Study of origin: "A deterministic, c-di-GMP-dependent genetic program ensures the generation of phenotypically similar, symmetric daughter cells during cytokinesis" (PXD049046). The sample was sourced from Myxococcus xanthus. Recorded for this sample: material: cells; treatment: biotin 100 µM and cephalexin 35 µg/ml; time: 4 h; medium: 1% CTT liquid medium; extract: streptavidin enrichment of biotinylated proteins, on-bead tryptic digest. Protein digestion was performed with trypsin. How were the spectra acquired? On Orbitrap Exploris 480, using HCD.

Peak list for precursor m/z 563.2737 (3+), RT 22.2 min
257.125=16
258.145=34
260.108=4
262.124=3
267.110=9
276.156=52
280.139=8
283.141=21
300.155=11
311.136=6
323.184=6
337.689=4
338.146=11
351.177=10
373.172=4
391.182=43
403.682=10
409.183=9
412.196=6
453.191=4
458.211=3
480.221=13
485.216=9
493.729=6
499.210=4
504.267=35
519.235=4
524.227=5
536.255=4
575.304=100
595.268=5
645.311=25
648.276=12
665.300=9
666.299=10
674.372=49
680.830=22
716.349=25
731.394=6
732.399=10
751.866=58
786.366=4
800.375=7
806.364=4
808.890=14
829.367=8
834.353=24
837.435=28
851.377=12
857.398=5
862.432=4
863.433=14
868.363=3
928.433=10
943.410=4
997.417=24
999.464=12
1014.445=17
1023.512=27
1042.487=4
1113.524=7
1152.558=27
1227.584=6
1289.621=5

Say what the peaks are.
276.156 y2 +EK, 391.182 y3 +D, 504.267 y4 +I, 575.304 y5 +A, 674.372 y6 +V, 337.689 y6++, 837.435 y7 +Y, 1023.512 y8 +W, 1152.558 y9 +E, 1289.621 y10 +H, 645.311 y10++, 680.830 y11++ +A, 716.349 y12++ +A, 751.866 y13++ +A, 808.890 y14++ +N, 257.125 b3 +ANA, 536.255 b6 +AAH, 665.300 b7 +E, 851.377 b8 +W, 1014.445 b9 +Y, 258.145 y2-H2O, 373.172 y3-H2O, 800.375 y14-NH3++, 311.136 b4-NH3, 519.235 b6-NH3, 648.276 b7-NH3, 834.353 b8-NH3, 997.417 b9-NH3, 499.210 b9-NH3++, 267.110 internal HE, 280.139 internal AAH, 300.155 internal AID, 338.146 internal AHE, 351.177 internal AAAH, 409.183 internal AAHE, 453.191 internal HEW, 524.227 internal AHEW

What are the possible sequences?
ANAAAHEWYVAIDEK - 99%

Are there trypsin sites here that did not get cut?
Zero missed sites.

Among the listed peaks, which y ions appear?
y2, y3, y4, y5, y6, y7, y8, y9, y10, y11, y12, y13 and y14.